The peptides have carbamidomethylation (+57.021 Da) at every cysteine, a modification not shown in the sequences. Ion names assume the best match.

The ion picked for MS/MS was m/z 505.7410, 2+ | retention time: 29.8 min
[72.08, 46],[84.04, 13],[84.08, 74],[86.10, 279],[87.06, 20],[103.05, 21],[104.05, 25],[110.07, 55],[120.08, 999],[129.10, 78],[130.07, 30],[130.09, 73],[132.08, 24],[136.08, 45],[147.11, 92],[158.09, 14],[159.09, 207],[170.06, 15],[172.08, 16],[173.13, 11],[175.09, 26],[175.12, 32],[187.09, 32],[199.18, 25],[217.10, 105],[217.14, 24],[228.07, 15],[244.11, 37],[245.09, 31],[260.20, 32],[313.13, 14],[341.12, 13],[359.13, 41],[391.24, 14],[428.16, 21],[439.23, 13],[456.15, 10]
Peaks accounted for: 147.11 [y1], 260.20 [y2], 391.24 [y3], 129.10 [y1-H2O], 130.09 [y1-NH3], 244.11 [b2-H2O], 245.09 [b2-NH3], 359.13 [b3-H2O], 84.08 [immonium K-NH3], 86.10 [immonium L/I], 87.06 [immonium N], 104.05 [immonium M], 120.08 [immonium F], 159.09 [immonium W]
Sequences that fit:
1. FNN(deam)GWMIK [good]
2. FN(deam)NGWMIK [speculative]
The fragments leave the site open.
PTMs: deamidation on N3
Theoretical neutral mass: 1009.4691 Da
Error: -1.7 ppm
Bonds covered: 3 of 7
Taxon: Homo sapiens
Order not fixed by the main ion series: F1-W5

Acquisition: The biological material was derived from Homo sapiens. Conditions of this sample: material: urinary exosomes. Digestion enzyme: trypsin. Ions fragmented via HCD.